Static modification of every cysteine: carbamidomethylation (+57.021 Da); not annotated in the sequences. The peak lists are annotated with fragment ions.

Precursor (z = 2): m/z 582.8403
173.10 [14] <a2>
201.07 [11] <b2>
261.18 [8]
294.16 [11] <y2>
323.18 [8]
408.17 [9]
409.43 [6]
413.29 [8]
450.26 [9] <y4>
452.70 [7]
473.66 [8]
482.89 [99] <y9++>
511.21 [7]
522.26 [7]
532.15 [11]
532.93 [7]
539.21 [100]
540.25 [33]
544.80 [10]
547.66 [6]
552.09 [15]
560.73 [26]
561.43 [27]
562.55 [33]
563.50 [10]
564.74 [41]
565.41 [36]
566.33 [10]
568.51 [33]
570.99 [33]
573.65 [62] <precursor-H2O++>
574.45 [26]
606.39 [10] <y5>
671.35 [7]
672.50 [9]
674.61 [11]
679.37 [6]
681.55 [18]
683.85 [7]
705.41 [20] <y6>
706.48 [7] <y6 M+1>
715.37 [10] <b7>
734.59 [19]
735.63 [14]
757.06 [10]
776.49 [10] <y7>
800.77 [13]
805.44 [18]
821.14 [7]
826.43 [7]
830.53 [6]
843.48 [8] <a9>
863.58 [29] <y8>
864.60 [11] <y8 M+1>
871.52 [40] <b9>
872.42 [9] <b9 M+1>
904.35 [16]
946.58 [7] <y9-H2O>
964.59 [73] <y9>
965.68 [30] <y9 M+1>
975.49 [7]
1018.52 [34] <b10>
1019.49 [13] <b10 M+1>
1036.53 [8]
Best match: TVTSAVRGVFK
Confidence: 0.99
Mods: none
Theoretical neutral mass: 1163.6663 Da
Precursor error: -0.2 ppm
Backbone bonds with an ion: 8 of 10
Order not fixed by the main ion series: T1-V2, G8-V9

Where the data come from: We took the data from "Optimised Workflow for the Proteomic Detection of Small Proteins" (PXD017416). Taxonomy: Bacillus subtilis subsp. subtilis str. 168. The proteins had been digested by trypsin. Ion dissociation was performed by CID. Fragment tolerance: 0.5 m/z.